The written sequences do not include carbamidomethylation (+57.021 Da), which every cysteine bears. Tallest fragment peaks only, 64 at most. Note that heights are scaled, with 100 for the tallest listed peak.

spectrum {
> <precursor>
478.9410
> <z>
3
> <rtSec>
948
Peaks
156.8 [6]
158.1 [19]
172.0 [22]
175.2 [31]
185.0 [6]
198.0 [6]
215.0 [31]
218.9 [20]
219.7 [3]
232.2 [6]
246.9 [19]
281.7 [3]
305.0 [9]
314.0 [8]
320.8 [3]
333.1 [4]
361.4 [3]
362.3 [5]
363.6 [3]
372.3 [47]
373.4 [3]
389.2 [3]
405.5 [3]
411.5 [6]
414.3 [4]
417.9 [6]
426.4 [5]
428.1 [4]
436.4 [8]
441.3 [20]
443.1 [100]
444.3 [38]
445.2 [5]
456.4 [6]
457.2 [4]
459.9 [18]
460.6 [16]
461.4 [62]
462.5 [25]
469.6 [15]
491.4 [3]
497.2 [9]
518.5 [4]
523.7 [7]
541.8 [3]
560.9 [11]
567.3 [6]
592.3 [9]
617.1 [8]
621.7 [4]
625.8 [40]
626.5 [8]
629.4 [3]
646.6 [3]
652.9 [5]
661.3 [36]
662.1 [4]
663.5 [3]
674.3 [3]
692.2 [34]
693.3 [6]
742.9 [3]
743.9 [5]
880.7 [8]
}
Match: IAEKLHPQEITR, confident, 99%
Chemical formula: C63H107N19O19; Error: +1.5 ppm; Backbone bonds with an ion: 7 of 11; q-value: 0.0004; From protein: DNA polymerase III delta prime subunit (C8U37_11618, A0A2T5IFR9); Protein's organism: Trichococcus patagoniensis; Precursor neutral mass: 1433.801 Da
Marked peaks: 175.2 y_1, 185.0 b_2, 314.0 b_3, 372.3 y_6^2, 389.2 y_3, 497.2 y_8^2, 523.7 b_9^2, 625.8 y_10^2, 661.3 y_11^2, 692.2 b_6, 693.3 b_6 isotope

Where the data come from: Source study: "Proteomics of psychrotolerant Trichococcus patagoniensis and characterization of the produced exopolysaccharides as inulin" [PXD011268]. The sample under study is from Trichococcus patagoniensis. Recorded for this sample: strain: DSM 18806T; material: cells; treatment: growth at 30 °C; extract: French press lysate, in-gel tryptic digest; fraction: gel slice c. Cleavage enzyme: trypsin. Spectra from LTQ Orbitrap, fragmentation method CID. MS2 resolution: low (0.5 m/z tolerance).